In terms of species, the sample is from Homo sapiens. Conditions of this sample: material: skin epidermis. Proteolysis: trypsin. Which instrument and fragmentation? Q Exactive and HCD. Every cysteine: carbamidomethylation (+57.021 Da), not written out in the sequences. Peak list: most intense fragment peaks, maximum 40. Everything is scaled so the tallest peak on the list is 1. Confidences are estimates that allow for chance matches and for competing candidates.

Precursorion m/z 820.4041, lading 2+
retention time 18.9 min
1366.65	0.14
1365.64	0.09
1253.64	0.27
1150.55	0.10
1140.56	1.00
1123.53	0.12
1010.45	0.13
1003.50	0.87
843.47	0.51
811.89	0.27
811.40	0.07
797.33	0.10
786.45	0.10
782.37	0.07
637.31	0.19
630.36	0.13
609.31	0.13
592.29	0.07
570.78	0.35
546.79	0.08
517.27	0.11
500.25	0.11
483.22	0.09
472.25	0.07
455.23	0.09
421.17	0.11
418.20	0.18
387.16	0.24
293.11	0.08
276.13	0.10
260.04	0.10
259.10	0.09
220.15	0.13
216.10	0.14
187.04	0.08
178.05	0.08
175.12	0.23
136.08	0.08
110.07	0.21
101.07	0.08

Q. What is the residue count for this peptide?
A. Its length is 15 residues.

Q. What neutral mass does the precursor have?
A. Evaluating 2 × (m/z − 1.00728) gives 1638.794 Da.

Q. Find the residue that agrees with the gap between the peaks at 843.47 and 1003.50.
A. Difference 160.03, in line with cysteine (C) with carbamidomethylation (residue mass 160.03).

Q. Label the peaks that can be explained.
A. {"y1+": 175.12, "y3+": 418.20, "y4+": 517.27, "y5+": 630.36, "y7+": 786.45, "y8+": 843.47, "y9+": 1003.50, "y10+": 1140.56, "y10++": 570.78, "y11+": 1253.64, "b3+": 259.10, "b4+": 387.16, "b5+": 500.25, "b6+": 637.31, "b7+": 797.33, "b10+": 1010.45, "b11+": 1123.53, "b5-NH3+": 483.22, "a5+": 472.25, "a6+": 609.31, "parent-H2O++": 811.40, "parent-NH3++": 811.89, "imm(Q)": 101.07, "imm(H)": 110.07}

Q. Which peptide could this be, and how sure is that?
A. SGNQLHCGGVLVNER - confident

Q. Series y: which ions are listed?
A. y1, y3, y4, y5, y7, y8, y9, y10 and y11.

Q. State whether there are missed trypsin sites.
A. Missed cleavages: none.